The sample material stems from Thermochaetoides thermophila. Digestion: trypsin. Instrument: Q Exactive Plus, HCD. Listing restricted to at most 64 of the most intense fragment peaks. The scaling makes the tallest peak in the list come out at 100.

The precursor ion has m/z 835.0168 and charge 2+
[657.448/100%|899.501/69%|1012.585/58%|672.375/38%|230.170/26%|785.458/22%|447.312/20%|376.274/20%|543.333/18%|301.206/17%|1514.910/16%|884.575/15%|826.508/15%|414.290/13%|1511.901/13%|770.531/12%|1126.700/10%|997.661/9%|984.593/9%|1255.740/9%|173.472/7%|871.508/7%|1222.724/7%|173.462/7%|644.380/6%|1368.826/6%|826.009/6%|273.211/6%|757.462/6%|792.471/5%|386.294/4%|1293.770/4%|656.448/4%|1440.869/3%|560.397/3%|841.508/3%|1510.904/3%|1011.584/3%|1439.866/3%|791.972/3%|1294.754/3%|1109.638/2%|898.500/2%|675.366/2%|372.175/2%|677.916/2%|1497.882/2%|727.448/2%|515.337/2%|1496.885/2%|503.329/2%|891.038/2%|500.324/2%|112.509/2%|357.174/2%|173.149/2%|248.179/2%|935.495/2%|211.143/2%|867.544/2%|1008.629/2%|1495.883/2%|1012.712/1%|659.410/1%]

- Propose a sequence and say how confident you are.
  #1 (tmt)-ALEEINIPIAK(tmt) [0.99]

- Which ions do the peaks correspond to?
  {"211.143": "int(IP)", "230.170": "tag ion", "273.211": "a(1)", "301.206": "b(1)", "357.174": "int(EIN)", "372.175": "int(LEE)", "376.274": "y(1)", "386.294": "a(2)", "414.290": "b(2)", "447.312": "y(2)", "515.337": "a(3)", "543.333": "b(3)", "560.397": "y(3)", "644.380": "a(4)", "657.448": "y(4)", "672.375": "b(4)", "757.462": "a(5)", "770.531": "y(5)", "785.458": "b(5)", "826.009": "precursor-H2O 2+", "826.508": "precursor-NH3 2+", "867.544": "y(6)-NH3", "871.508": "a(6)", "884.575": "y(6)", "899.501": "b(6)", "984.593": "a(7)", "997.661": "y(7)", "1012.585": "b(7)", "1109.638": "b(8)", "1126.700": "y(8)", "1222.724": "b(9)", "1255.740": "y(9)", "1293.770": "b(10)", "1368.826": "y(10)"}

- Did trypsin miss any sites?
  No site was missed.

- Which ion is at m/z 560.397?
  m/z 560.397 is due to y(3), that is, the last 3 residues (IAK), charge 1+.

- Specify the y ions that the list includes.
  y1, y2, y3, y4, y5, y6, y7, y8, y9 and y10.